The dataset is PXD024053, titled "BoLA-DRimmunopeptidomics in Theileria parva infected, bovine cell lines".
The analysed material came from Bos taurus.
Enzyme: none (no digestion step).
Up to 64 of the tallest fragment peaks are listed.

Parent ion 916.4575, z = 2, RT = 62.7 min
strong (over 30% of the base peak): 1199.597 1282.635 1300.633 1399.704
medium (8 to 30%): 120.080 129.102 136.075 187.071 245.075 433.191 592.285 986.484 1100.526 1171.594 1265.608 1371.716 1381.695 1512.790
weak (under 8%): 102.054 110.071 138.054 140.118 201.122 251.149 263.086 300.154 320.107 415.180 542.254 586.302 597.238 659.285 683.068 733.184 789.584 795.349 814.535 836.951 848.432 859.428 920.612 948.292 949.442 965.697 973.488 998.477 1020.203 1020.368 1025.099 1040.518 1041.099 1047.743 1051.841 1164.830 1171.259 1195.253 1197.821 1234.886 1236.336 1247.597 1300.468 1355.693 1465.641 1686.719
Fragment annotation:
y2: 263.086
y3: 320.107
y4: 433.191
b8: 986.484
b9: 1100.526
b10: 1199.597
b11: 1300.633
b12: 1399.704
b13: 1512.790
y2-18: 245.075
y4-18: 415.180
b9-17^2+: 542.254
b11-18: 1282.635
b12-18: 1381.695
a2: 129.102
a10: 1171.594
a12: 1371.716
int(GE): 187.071
int(VT): 201.122
int(LGE): 300.154
imm(E): 102.054
Peptide candidates:
#1 VGQWVRMENVTVLGED (fairly confident, 90%)
Precursor error: +3.8 ppm; Share of listed intensity explained: 66%; Bond coverage: 7 of 15; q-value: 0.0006; Observed mass: 1830.900 Da